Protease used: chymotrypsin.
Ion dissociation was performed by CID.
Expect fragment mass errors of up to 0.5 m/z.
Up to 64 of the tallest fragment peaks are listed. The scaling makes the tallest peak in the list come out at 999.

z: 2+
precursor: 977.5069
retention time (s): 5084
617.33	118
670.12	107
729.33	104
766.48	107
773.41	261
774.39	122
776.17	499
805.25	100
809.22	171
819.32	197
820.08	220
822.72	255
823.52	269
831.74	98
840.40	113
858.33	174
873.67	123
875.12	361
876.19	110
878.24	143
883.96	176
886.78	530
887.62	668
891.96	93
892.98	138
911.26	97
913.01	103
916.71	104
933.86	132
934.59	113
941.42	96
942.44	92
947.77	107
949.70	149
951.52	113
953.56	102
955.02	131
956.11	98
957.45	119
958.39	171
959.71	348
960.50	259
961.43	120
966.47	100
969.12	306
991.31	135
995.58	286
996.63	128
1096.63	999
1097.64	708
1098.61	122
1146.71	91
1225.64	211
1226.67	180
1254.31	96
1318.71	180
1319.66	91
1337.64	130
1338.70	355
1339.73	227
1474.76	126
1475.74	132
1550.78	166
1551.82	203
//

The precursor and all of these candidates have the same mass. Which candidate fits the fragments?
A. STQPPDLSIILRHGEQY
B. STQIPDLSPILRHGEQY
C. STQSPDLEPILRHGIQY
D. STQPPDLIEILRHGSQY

Option C. In terms of matched b and y ions, the counts are 5 for A, 5 for B, 19 for C and 5 for D.

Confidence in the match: 0.99
Peak annotations: 617.33 (y5) | 670.12 (y11 2+) | 729.33 (b7) | 773.41 (y6) | 774.39 (y6 isotope) | 776.17 (y13 2+) | 840.40 (b8-H2O) | 858.33 (b8) | 1096.63 (y9) | 1097.64 (y9 isotope) | 1225.64 (y10) | 1226.67 (y10 isotope) | 1337.64 (b12) | 1338.70 (y11) | 1339.73 (y11 isotope) | 1474.76 (b13) | 1475.74 (b13 isotope) | 1550.78 (y13)